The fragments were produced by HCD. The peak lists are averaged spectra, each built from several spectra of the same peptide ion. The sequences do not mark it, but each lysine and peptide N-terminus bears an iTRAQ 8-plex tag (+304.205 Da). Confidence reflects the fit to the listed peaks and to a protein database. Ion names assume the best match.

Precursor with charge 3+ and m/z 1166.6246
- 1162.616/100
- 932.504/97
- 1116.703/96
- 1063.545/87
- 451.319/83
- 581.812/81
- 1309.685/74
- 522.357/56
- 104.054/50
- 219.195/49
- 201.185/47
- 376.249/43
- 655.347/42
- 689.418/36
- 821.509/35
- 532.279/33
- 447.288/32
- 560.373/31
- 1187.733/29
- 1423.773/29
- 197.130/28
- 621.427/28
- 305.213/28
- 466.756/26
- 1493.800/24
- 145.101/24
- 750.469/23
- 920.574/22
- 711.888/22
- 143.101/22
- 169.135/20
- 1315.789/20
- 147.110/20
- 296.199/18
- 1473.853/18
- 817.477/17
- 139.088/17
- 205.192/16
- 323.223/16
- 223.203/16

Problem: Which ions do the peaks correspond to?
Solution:
104.05	immonium M
169.14	int(PV-CO)
197.13	int(PV)
296.20	int(PVV)
305.21	cleaved tag
376.25	b1
447.29	b2
451.32	y1
522.36	y2
560.37	b3
621.43	y3
689.42	b4
750.47	y4
817.48	b6
821.51	y5
920.57	y6
932.50	b7
1063.55	b8
1116.70	y8
1162.62	b9
1187.73	y9
1309.69	b10
1315.79	y11
1473.85	y13
1493.80	b12

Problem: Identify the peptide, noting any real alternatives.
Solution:
1. AALEGADMVFIAAGMGGGTGTGAAPVVAEVAK - 0.99

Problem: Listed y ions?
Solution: y1, y2, y3, y4, y5, y6, y8, y9, y11 and y13.

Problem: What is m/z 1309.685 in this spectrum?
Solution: m/z 1309.685 is due to b10, that is, the first 10 residues (AALEGADMVF), charge 1+.

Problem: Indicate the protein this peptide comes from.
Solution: Cell division protein FtsZ (ftsZ, P0A9A6), residues 90 to 121.

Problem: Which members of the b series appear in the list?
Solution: b1, b2, b3, b4, b6, b7, b8, b9, b10 and b12.